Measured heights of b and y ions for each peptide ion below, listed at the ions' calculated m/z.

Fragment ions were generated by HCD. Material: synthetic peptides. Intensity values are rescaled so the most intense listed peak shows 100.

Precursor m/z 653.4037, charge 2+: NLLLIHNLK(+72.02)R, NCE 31
m=175.119 i=88 <y1>
m=228.134 i=69 <b2>
m=341.218 i=93 <b3>
m=370.214 i=14 <y5++>
m=426.756 i=23 <y6++>
m=454.302 i=36 <b4>
m=483.298 i=21 <y7++>
m=488.319 i=10 <y3>
m=539.840 i=25 <y8++>
m=567.386 i=5 <b5>
m=596.382 i=10 <y9++>
m=602.362 i=37 <y4>
m=704.445 i=3 <b6>
m=739.421 i=100 <y5>
m=852.505 i=68 <y6>
m=965.589 i=76 <y7>
m=1078.673 i=30 <y8>
m=1131.688 i=1 <b9>
m=1191.757 i=1 <y9>

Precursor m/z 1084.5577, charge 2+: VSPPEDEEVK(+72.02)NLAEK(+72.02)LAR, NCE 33
m=175.119 i=6 <y1>
m=187.108 i=1 <b2>
m=246.156 i=4 <y2>
m=359.240 i=3 <y3>
m=559.356 i=5 <y4>
m=688.399 i=5 <y5>
m=759.436 i=9 <y6>
m=872.520 i=5 <y7>
m=942.981 i=7 <y15++>
m=986.563 i=12 <y8>
m=991.507 i=100 <y16++>
m=1186.679 i=17 <y9>
m=1285.747 i=6 <y10>
m=1414.790 i=6 <y11>
m=1543.833 i=5 <y12>
m=1658.859 i=4 <y13>
m=1787.902 i=3 <y14>
m=1884.955 i=5 <y15>

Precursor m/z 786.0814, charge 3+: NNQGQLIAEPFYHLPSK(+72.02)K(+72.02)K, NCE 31
m=147.113 i=55 <y1>
m=229.093 i=100 <b2>
m=347.229 i=31 <y2>
m=357.152 i=40 <b3>
m=414.173 i=38 <b4>
m=491.290 i=6 <y7++>
m=542.232 i=6 <b5>
m=547.345 i=11 <y3>
m=572.822 i=3 <y8++>
m=634.377 i=4 <y4>
m=646.356 i=7 <y9++>
m=655.316 i=29 <b6>
m=694.882 i=85 <y10++>
m=731.430 i=87 <y5>
m=759.404 i=12 <y11++>
m=768.400 i=40 <b7>
m=794.922 i=40 <y12++>
m=844.514 i=25 <y6>
m=851.464 i=75 <y13++>
m=905.450 i=3 <b16++>
m=908.006 i=19 <y14++>
m=968.480 i=1 <b9>
m=981.573 i=38 <y7>
m=1000.546 i=19 <y16++>
m=1005.508 i=1 <b17++>
m=1105.566 i=3 <b18++>
m=1121.597 i=2 <y18++>
m=1212.601 i=5 <b11>
m=1291.704 i=5 <y9>
m=1388.757 i=51 <y10>
m=1512.723 i=2 <b13>
m=1517.800 i=4 <y11>
m=1588.837 i=3 <y12>

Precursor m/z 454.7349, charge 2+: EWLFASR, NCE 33
m=175.119 i=39 <y1>
m=240.632 i=2 <y4++>
m=262.151 i=10 <y2>
m=316.129 i=9 <b2>
m=333.188 i=51 <y3>
m=480.257 i=100 <y4>
m=593.341 i=80 <y5>
m=779.420 i=3 <y6>